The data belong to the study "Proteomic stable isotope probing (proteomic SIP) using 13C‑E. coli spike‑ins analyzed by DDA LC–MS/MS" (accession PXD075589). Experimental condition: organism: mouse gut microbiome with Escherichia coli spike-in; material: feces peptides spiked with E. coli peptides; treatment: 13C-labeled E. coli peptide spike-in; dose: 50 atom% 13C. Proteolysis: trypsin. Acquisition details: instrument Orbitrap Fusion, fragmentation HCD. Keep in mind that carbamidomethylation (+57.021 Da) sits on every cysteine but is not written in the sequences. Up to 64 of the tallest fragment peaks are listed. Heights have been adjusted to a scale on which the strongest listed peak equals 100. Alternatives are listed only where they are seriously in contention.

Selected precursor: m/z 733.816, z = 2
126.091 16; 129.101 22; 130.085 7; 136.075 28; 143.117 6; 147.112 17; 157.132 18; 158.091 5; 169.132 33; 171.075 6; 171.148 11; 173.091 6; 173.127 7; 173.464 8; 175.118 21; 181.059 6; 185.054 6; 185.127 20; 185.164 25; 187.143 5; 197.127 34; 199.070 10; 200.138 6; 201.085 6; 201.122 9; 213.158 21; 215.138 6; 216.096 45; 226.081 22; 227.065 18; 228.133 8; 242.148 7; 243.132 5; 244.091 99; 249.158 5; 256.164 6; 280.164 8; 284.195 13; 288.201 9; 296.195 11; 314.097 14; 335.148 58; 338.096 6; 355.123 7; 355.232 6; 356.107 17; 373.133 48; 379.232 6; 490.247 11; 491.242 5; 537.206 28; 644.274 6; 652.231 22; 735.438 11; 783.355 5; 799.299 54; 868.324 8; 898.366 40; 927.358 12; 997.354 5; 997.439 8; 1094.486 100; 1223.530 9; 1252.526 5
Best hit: NEEPVVFDSDCR
P(correct): 99%
PTMs: only the fixed ones
Elemental formula: C60H91N17O24S
Share of listed intensity explained: 61%
Bond coverage: 9 of 11
Measured neutral mass: 1465.617 Da
Order taken from the database: N1-E2, S9-D10
Fragment matches: 1094.49 y9 | 244.09 b2 | 335.15 y2 | 799.30 y6 | 373.13 b3 | 216.10 a2 | 898.37 y7 | 197.13 internal PV | 169.13 internal PV-CO | 537.21 y4 | 226.08 b2-H2O | 652.23 y5 | 175.12 y1 | 227.07 b2-NH3 | 356.11 b3-NH3 | 296.20 internal PVV | 1223.53 y10 | 997.44 y8 | 355.12 b3-H2O | 158.09 y1-NH3